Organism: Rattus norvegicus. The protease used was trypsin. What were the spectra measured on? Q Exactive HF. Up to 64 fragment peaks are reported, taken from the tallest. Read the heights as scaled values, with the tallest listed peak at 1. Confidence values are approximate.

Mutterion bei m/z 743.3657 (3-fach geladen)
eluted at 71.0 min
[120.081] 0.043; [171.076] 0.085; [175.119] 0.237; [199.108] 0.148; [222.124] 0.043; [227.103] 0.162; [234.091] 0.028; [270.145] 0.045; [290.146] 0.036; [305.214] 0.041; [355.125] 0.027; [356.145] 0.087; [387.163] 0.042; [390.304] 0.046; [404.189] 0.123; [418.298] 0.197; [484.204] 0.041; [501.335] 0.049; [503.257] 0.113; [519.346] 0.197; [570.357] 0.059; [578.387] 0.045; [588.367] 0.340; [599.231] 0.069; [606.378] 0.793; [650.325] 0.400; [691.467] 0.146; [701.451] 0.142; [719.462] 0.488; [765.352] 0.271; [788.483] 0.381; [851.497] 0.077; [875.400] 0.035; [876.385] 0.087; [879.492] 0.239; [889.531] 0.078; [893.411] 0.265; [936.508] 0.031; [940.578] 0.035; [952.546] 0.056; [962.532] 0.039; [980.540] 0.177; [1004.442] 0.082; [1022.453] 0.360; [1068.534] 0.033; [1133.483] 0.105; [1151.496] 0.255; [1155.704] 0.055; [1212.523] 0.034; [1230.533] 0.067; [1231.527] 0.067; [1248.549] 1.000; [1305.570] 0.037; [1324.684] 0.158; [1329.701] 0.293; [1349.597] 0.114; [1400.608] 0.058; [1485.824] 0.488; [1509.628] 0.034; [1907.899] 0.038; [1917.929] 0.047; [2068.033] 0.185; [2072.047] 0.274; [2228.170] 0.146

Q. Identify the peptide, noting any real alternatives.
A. [+304.2071]-LTSIC[+57.0215]TPEEQDFVNDR
Posterior probability: 99%

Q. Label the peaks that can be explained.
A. y1 at 175.119, y2 at 290.146, y3 at 404.189, y4 at 503.257, y5 at 650.325, y6 at 765.352, y7 at 893.411, y8 at 1022.453, y9 at 1151.496, y10 at 1248.549, y11 at 1349.597, y12 at 1509.628, b1 at 418.298, b2 at 519.346, b3 at 606.378, b4 at 719.462, b5 at 879.492, b6 at 980.540, y3-NH3 at 387.163, y7-H2O at 875.400, y7-NH3 at 876.385, y8-H2O at 1004.442, y9-H2O at 1133.483, y10-H2O at 1230.533, y10-NH3 at 1231.527, b2-H2O at 501.335, b3-H2O at 588.367, b4-H2O at 701.451, b6-H2O at 962.532, a1 at 390.304, a3 at 578.387, a4 at 691.467, a5 at 851.497, a6 at 952.546, int TP at 199.108, int PE at 227.103, int PEE at 356.145, int PEEQ at 484.204, int PEEQD at 599.231, imm F at 120.081, whole tag at 305.214

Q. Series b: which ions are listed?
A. b1, b2, b3, b4, b5 and b6.

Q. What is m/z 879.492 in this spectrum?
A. The peak at m/z 879.492 comes from b5, that is, the first 5 residues (LTSIC), charge 1+.

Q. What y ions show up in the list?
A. y1, y2, y3, y4, y5, y6, y7, y8, y9, y10, y11 and y12.

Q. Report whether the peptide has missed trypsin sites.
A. No missed cleavages.